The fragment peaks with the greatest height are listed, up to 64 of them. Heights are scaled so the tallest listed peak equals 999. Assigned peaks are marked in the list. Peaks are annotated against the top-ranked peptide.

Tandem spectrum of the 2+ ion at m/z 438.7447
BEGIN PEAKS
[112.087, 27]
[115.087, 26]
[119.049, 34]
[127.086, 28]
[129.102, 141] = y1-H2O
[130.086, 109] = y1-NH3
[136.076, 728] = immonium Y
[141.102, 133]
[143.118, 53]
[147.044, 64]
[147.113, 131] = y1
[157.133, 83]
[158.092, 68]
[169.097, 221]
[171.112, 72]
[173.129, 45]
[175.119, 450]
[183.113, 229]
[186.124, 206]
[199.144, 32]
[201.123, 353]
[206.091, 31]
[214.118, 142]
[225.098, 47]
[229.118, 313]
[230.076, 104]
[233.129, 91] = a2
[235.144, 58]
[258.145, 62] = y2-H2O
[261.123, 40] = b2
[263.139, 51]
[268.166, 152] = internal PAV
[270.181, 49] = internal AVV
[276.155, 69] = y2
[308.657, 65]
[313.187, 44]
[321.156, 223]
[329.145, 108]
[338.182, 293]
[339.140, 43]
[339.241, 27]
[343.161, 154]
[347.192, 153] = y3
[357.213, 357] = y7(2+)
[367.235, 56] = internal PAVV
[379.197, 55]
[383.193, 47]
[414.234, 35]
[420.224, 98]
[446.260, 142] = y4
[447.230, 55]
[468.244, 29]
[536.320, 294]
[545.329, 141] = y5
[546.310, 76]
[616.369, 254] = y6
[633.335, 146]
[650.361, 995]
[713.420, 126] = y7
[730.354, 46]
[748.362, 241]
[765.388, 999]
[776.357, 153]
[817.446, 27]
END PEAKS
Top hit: YPAVVAEK (confident, 99%)
PTMs: none | Calculated monoisotopic mass: 875.4753 Da | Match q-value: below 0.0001 | From protein: Peptidase M20 dimerisation domain-containing protein (Rmet_4890, Q1LDM4) | Protein's organism: Cupriavidus metallidurans | Order not fixed by the main ion series: none
Looks chimeric with: LDNVVYR (2+), giving y1 175.119, b2 229.118, y2 338.182, b3 343.161, y4 536.320, y5 650.361, y6 765.388

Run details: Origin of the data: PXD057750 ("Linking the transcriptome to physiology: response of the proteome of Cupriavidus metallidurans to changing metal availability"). Source organism: Cupriavidus metallidurans CH34. Experimental condition: medium: Tris-buffered mineral salt medium with sodium gluconate. Protein digestion was performed with trypsin. Setup: Orbitrap Exploris 480, HCD.